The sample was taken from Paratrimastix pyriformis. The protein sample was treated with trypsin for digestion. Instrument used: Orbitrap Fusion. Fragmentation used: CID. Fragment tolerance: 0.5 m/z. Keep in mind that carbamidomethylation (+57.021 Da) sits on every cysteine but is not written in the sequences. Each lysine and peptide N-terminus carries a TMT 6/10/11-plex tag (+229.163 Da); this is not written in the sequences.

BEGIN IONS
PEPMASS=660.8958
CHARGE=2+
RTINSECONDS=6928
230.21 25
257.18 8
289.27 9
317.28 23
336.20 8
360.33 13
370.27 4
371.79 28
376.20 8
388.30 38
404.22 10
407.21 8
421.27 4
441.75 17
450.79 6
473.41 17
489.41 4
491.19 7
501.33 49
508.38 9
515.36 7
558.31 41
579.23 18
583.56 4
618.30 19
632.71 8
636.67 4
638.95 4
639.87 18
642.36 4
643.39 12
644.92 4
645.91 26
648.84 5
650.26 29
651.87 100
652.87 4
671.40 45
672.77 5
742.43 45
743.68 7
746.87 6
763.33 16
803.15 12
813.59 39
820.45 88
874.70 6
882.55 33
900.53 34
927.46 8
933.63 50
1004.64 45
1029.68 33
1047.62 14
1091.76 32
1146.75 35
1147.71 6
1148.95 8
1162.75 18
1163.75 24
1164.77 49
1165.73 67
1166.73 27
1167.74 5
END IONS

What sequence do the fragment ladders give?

Precursor neutral mass is 1319.777 Da (m/z 660.8958, charge state 2+).

For the y series, read from the C-terminus and start from water plus a proton (19.018):
y 421.27: +402.25 = an unassigned stretch
y 508.38: +87.11 = S
y 579.23: +70.85 = A
y 650.26: +71.03 = A
y 763.33: +113.07 = L/I
y 820.45: +57.12 = G
y 933.63: +113.18 = L/I
y 1004.64: +71.01 = A
Whole peptide (MH+) minus the last y ion: 316.14 = S with the terminal +229.16

b fragments, read from the N-terminus, starting with one proton (1.007):
b1 317.28: +316.27 = S with the terminal +229.16
b2 388.30: +71.02 = A
b3 501.33: +113.03 = L/I
b4 558.31: +56.98 = G
b5 671.40: +113.09 = L/I
b6 742.43: +71.03 = A
b7 813.59: +71.16 = A
b8 900.53: +86.94 = S
b9 1047.62: +147.09 = F
b10 1146.75: +99.13 = V
The gap from the last b ion to the whole peptide (MH+, less water) is 156.02, which corresponds to R

matched_peptide = SALGLAASFVR; calculated_mass = 1319.776 Da. The mass differences alone cannot distinguish L from I.

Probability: 0.99
Marked peaks: y3 421.27 | y4 508.38 | y5 579.23 | y6 650.26 | y7 763.33 | y8 820.45 | y9 933.63 | y10 1004.64 | b1 317.28 | b2 388.30 | b3 501.33 | b4 558.31 | b5 671.40 | b6 742.43 | b7 813.59 | b8 900.53 | b9 1047.62 | b10 1146.75 | y2-NH3 257.18 | y3-NH3 404.22 | y4-NH3 491.19 | b2-H2O 370.27 | b8-H2O 882.55 | a1 289.27 | a2 360.33 | a3 473.41 | a5 643.39 | parent-H2O++ 651.87 | b10 M+1 1147.71